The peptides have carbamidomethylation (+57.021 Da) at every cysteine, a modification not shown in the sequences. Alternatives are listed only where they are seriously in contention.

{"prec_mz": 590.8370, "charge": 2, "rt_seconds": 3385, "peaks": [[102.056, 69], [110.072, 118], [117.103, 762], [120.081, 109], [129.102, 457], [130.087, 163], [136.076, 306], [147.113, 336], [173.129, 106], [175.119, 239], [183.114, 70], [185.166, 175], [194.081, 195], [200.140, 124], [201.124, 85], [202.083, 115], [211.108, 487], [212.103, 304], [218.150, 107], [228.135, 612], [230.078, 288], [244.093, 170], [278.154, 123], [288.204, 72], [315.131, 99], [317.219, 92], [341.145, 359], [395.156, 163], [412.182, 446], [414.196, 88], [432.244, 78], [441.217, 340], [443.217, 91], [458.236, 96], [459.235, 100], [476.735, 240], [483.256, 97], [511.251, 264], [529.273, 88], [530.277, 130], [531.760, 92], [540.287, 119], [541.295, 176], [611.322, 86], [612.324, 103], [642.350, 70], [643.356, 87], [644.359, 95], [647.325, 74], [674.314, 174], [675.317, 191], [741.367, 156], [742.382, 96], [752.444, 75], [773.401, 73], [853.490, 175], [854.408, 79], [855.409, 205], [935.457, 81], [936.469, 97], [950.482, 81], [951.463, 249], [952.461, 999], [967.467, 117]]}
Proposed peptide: VTGQHLLN[+0.9840]GLK (0.70)
Precursor neutral mass: 1179.659 Da
Peak assignments:
m/z 129.102: y1-18
m/z 147.113: y1
m/z 130.087: y1-17
m/z 110.072: imm. H
m/z 173.129: a2
m/z 317.219: y3
m/z 201.124: b2
m/z 432.244: y4
m/z 183.114: b2-18

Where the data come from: Derived from Dreissena rostriformis bugensis. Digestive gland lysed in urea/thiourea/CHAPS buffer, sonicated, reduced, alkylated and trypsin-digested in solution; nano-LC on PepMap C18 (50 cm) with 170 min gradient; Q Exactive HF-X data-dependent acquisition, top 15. Experimental condition: material: digestive gland. Protease used: trypsin. What were the spectra measured on? Q Exactive HF-X.